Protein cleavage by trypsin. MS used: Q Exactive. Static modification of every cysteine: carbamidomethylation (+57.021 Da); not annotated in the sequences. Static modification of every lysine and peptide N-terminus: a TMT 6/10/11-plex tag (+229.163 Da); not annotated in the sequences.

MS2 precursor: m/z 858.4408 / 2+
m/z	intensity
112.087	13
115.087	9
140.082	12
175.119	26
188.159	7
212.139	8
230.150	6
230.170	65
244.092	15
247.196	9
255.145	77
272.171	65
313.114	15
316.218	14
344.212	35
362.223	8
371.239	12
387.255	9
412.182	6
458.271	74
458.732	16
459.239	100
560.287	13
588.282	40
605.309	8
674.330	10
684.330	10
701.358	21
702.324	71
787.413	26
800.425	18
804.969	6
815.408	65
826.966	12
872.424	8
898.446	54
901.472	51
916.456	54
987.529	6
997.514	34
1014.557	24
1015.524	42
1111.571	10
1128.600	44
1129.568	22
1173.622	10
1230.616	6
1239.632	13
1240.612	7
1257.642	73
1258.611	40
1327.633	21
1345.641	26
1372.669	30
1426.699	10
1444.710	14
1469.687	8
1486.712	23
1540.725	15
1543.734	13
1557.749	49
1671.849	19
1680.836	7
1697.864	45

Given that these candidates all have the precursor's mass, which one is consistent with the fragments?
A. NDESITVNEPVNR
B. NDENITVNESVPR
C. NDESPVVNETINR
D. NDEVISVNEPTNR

B, that is, NDENITVNESVPR.

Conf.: secure, 99%
Marked peaks: 459.239 [b2]; 255.145 [y2-NH3]; 458.271 [y4]; 1257.642 [y11]; 702.324 [b4]; 272.171 [y2]; 230.170 [intact tag]; 815.408 [b5]; 898.446 [b6-H2O]; 916.456 [b6]; 901.472 [y8]; 1128.600 [y10]; 1015.524 [b7]; 1258.611 [b9]; 588.282 [b3]; 344.212 [b1]; 997.514 [b7-H2O]; 1372.669 [y12]; 787.413 [a5]; 175.119 [y1]; 1345.641 [b10]; 1014.557 [y9]; 1129.568 [b8]; 1327.633 [b10-H2O]; 701.358 [y6]; 800.425 [y7]; 244.092 [internal EN]; 1444.710 [b11]; 316.218 [a1]; 112.087 [Imm-R-NH3]; 1239.632 [y11-H2O]; 560.287 [a3]; 371.239 [y3]; 674.330 [a4]; 1426.699 [b11-H2O]; 684.330 [y6-NH3]; 987.529 [a7]; 1230.616 [a9]